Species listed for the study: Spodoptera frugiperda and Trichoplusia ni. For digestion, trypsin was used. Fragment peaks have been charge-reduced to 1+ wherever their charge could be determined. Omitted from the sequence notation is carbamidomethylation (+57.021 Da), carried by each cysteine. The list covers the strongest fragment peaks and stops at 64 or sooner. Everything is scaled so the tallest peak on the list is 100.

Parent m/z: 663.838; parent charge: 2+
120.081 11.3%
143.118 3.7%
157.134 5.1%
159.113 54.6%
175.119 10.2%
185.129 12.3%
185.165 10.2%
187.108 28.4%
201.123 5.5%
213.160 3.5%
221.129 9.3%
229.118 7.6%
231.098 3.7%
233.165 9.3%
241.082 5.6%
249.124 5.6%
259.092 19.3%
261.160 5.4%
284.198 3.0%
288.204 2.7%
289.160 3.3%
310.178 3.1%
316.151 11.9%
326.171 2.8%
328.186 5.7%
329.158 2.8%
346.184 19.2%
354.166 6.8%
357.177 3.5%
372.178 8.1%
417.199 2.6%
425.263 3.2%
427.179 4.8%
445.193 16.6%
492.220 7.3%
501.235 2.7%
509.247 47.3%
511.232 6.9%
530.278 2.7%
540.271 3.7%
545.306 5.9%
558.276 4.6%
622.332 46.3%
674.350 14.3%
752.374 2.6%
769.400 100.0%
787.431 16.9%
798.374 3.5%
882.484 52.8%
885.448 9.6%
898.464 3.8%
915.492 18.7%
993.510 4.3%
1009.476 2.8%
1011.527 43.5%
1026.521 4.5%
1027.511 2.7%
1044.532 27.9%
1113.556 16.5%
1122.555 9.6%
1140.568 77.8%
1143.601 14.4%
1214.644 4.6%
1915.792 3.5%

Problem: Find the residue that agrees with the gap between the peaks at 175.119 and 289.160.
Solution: Spacing 114.041 -> asparagine (N), residue mass 114.043.

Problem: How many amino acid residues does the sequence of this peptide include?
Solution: 11 residues in total.

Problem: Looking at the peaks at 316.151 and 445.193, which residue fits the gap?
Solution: Peak-to-peak difference 129.042; matches glutamate (E), residue mass 129.043.

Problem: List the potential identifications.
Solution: SVEELFIYGNR
Estimated confidence: very high

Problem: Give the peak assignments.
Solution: {"y6": 769.400, "y9": 1140.568, "a2": 159.113, "y7": 882.484, "y4": 509.247, "y5": 622.332, "y8": 1011.527, "b2": 187.108, "int. EE": 259.092, "y3": 346.184, "b4": 445.193, "b3": 316.151, "F immonium": 120.081, "y1": 175.119, "y9-H2O": 1122.555, "int. LF-CO": 233.165, "int. EEL": 372.178, "int. VE": 229.118, "y4-NH3": 492.220, "int. EEL-H2O": 354.166, "int. EE-H2O": 241.082, "int. VE-CO": 201.123, "int. LF": 261.160, "b4-H2O": 427.179, "b5": 558.276, "y8-H2O": 993.510, "b5-H2O": 540.271, "int. EE-CO": 231.098, "y2": 289.160, "y3-NH3": 329.158, "y6-NH3": 752.374, "a4": 417.199}

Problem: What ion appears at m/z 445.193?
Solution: Ion b4 is the peak at m/z 445.193: the first 4 residues (SVEE), charge 1+.

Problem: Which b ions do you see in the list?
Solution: b2, b3, b4 and b5.

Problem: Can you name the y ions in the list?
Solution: y1, y2, y3, y4, y5, y6, y7, y8 and y9.

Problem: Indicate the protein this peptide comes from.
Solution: Bifunctional 3'-phosphoadenosine 5'-phosphosulfate synthase isoform X1 (LOC113502400, A0A7E5WGC3, Trichoplusia ni), residues 243 to 253.